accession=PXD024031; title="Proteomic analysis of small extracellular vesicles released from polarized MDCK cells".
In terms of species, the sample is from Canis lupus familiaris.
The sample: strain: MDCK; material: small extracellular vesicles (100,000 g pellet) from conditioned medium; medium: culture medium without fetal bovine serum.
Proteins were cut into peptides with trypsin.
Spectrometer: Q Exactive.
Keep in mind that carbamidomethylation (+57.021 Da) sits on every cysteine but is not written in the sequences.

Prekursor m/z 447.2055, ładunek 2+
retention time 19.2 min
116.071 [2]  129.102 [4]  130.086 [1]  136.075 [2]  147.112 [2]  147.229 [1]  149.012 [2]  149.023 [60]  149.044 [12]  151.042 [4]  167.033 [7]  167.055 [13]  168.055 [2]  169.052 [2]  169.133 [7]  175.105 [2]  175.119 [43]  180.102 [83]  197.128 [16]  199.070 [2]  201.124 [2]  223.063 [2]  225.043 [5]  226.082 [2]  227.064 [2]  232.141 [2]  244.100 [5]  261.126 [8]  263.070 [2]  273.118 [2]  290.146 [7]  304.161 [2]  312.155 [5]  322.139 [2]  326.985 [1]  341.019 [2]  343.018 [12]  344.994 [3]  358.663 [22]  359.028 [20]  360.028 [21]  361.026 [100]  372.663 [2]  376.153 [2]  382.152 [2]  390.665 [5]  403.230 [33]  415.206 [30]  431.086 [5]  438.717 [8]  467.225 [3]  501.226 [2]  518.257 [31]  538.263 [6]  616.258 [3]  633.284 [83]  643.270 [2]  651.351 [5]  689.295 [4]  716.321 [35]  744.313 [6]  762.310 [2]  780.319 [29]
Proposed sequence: LM(+15.99)DDLDR - good, 95%; else IM(+15.99)DDLDR - speculative, 5%
These differ only by I and L, which have the same mass.
PTMs: oxidation on M2; Molecular formula: C35H60N10O15S; Calculated mass: 892.3960 Da; Precursor mass error: +0.5 ppm; Share of listed intensity explained: 45%; Order not fixed by the main ion series: none
Matched peaks (top candidate):
175.119,y1
197.128,b2-64
261.126,b2
273.118,y2-17
290.146,y2
312.155,b3-64
358.663,y6-64^2+
376.153,b3
382.152,y6-17^2+
390.665,y6^2+
403.230,y3
415.206,parent-64^2+
501.226,y4-17
518.257,y4
616.258,y5-17
633.284,y5
716.321,y6-64
762.310,y6-18
780.319,y6